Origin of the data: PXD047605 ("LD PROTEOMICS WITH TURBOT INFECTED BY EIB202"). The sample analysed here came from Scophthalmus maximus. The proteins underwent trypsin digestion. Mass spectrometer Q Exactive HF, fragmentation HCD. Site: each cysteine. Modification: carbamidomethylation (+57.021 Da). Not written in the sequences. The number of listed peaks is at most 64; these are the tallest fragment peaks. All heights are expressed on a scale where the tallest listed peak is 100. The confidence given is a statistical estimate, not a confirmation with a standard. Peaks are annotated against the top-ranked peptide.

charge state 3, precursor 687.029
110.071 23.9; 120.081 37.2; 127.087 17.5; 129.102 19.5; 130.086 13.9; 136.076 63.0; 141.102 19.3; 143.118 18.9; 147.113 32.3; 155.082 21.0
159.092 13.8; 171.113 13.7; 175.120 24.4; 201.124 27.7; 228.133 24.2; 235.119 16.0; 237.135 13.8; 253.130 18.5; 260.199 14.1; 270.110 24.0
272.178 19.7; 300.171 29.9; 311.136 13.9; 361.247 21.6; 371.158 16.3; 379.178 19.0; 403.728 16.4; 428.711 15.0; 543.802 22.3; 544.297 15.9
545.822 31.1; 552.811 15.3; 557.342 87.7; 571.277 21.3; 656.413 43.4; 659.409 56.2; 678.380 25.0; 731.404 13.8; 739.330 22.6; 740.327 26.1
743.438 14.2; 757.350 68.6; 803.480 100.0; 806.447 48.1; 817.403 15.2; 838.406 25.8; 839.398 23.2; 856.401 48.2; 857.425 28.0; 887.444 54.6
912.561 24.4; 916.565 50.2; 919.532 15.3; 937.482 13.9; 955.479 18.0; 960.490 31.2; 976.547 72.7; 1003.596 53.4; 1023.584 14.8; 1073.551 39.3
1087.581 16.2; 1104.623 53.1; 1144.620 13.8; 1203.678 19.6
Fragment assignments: y1+ 147.113; y2+ 260.199; y3+ 361.247; y7+ 659.409; y8+ 806.447; y8++ 403.728; y9+ 919.532; y10+ 976.547; y11+ 1104.623; y11++ 552.811; y12+ 1203.678; b8+ 757.350; b10+ 955.479; y1-H2O+ 129.102; y1-NH3+ 130.086; y10-CH4SO+ 912.561; y11-NH3+ 1087.581; y11-H2O++ 543.802; y11-NH3++ 544.297; y14-H2O++ 678.380; b3-NH3+ 311.136; b8-H2O+ 739.330; b8-NH3+ 740.327; b9-H2O+ 838.406; b9-NH3+ 839.398; b10-H2O+ 937.482; a3+ 300.171; int AV-CO 143.118; int AV 171.113; int VT 201.124; int VQ 228.133
Candidates, best first:
#1 QAQATGEAVVQGLM[Oxidation]GAAVTLK (confidence 0.90)
Modifications: oxidation on M14
Formula: C87H151N25O30S
Calculated monoisotopic mass: 2058.0779 Da
Bonds covered: 10 of 20
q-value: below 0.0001
Probably mixed in: GPDTSLFVPVSVR [z=2] - b2+ 155.082; y1+ 175.120; b3+ 270.110; b4+ 371.158; y5+ 557.342; b6+ 571.277; y6+ 656.413; y7+ 803.480; y8+ 916.565; y9+ 1003.596